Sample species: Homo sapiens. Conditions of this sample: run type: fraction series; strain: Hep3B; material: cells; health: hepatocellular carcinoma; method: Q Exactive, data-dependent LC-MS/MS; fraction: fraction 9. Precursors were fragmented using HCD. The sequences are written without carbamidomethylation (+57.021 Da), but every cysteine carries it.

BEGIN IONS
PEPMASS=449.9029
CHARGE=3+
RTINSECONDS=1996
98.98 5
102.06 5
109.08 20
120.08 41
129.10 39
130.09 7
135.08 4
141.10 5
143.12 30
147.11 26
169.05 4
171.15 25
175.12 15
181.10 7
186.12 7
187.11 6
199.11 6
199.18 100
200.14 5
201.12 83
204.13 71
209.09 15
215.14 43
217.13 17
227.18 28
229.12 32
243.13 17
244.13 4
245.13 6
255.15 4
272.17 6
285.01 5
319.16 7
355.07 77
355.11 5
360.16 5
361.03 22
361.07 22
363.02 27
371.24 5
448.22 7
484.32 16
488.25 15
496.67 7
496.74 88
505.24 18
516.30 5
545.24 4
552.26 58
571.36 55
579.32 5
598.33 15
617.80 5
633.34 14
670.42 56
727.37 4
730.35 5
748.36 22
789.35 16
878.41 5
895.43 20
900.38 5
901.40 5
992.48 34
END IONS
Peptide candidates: {"LLEPFDKWDGK": "99%"}
Modifications: none | Chemical formula: C64H94N14O18 | Calculated monoisotopic mass: 1346.6871 Da | Mass error: -0.1 ppm | Explained intensity: 55% | Protein: Aconitate hydratase, mitochondrial (ACO2, Q99798) | Measured neutral mass: 1346.687 Da | Residues whose order the peaks leave open: none
Ion assignments: 147.11 = y1+, 204.13 = y2+, 319.16 = y3+, 505.24 = y4+, 633.34 = y5+, 748.36 = y6+, 895.43 = y7+, 448.22 = y7++, 992.48 = y8+, 496.74 = y8++, 617.80 = y10++, 227.18 = b2+, 129.10 = y1-H2O+, 130.09 = y1-NH3+, 186.12 = y2-H2O+, 187.11 = y2-NH3+, 730.35 = y6-H2O+, 878.41 = y7-NH3+, 552.26 = y9-H2O++, 199.18 = a2+, 215.14 = LE-CO internal, 217.13 = PF-CO internal, 243.13 = LE internal, 245.13 = PF internal, 360.16 = PFD internal, 488.25 = PFDK internal, 545.24 = DKWD internal, 789.35 = PFDKWD internal, 102.06 = imm E, 120.08 = imm F